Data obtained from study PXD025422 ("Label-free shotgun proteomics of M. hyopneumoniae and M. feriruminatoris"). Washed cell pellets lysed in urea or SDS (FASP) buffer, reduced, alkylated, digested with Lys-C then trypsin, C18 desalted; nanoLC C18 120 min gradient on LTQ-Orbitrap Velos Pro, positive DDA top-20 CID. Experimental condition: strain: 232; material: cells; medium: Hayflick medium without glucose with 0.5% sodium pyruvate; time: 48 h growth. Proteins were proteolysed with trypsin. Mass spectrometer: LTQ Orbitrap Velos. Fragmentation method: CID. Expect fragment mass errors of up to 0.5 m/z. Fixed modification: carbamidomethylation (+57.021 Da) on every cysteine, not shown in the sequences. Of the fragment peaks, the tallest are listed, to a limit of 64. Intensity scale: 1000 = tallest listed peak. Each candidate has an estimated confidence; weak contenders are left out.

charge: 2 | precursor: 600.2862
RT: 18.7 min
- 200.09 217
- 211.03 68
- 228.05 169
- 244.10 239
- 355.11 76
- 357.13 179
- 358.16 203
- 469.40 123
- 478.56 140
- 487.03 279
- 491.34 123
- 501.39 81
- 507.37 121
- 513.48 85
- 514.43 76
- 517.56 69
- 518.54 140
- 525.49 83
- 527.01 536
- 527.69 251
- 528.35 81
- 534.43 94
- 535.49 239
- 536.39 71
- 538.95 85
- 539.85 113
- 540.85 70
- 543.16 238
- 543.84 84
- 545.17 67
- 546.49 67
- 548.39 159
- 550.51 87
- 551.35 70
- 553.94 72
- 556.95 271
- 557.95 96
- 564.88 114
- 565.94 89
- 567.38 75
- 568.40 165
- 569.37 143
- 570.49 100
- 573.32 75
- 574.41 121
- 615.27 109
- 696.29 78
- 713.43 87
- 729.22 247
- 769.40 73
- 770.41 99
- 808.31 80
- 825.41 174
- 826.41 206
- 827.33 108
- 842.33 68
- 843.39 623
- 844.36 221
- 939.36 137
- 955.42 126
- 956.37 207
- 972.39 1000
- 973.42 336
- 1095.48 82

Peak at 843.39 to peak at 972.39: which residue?
For a gap of 129.00, the match is glutamate (E), with residue mass 129.04.

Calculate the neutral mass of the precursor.
1198.558 Da, calculated as (m/z − 1.00728) × 2.

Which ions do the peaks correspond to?
a2: 200.09
b2-NH3: 211.03
b2: 228.05
y2: 244.10
b3: 357.13
y3: 358.16
y5: 615.27
b6-NH3: 696.29
y6: 729.22
b7: 842.33
y7: 843.39
y7 M+1: 844.36
b8-NH3: 939.36
b8: 956.37
y8: 972.39
y8 M+1: 973.42

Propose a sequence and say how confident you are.
- NLENNQENPK (firm, 99%)

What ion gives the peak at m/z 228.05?
Peak at m/z 228.05, assigned b2: the first 2 residues (NL), charge 1+.

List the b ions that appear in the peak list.
b2, b3, b7 and b8.

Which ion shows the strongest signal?
You are looking at y8 at m/z 972.39, which corresponds to the last 8 residues (ENNQENPK), charge 1+.